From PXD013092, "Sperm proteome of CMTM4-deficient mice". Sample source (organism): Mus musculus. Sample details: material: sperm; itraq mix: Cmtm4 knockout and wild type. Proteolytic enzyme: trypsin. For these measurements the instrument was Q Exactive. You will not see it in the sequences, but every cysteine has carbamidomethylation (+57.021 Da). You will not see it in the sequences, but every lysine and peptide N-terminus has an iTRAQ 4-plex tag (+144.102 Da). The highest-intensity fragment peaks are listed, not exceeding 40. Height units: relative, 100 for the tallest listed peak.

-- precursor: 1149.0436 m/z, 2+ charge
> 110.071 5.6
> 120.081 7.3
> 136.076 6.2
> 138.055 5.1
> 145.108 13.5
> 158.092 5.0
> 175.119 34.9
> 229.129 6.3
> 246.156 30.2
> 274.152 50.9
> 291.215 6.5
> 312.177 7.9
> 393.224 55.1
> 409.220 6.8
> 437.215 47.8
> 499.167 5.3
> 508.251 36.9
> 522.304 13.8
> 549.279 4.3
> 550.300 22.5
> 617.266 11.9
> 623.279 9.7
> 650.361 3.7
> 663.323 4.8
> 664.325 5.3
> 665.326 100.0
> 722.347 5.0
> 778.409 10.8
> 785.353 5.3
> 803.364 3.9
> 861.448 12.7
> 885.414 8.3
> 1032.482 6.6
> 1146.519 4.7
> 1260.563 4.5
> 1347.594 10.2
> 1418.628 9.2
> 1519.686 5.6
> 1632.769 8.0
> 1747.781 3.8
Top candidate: EYLDLTASNNFYVDDFAR (confident)
Elemental formula: C101[13C]3H149N24[15N]O34 | Calculated mass: 2296.0770 Da | Mass error: -1.9 ppm | Matched intensity: 89% | Bonds covered: 17 of 17 | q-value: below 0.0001 | Protein match: UDP-glucose:glycoprotein glucosyltransferase 1 (Uggt1, Q6P5E4) | Residues: 705-722 | Measured neutral mass: 2296.073 Da | Residues the ladder does not order: none
Peak annotations: 175.119 -> y1; 246.156 -> y2; 393.224 -> y3; 508.251 -> y4; 623.279 -> y5; 722.347 -> y6; 885.414 -> y7; 1032.482 -> y8; 1146.519 -> y9; 1260.563 -> y10; 1347.594 -> y11; 1418.628 -> y12; 1519.686 -> y13; 1632.769 -> y14; 1747.781 -> y15; 274.152 -> b1; 437.215 -> b2; 550.300 -> b3; 665.326 -> b4; 778.409 -> b5; 158.092 -> y1-NH3; 229.129 -> y2-NH3; 861.448 -> b6-H2O; 409.220 -> a2; 522.304 -> a3; 120.081 -> F immonium; 136.076 -> Y immonium; 145.108 -> intact tag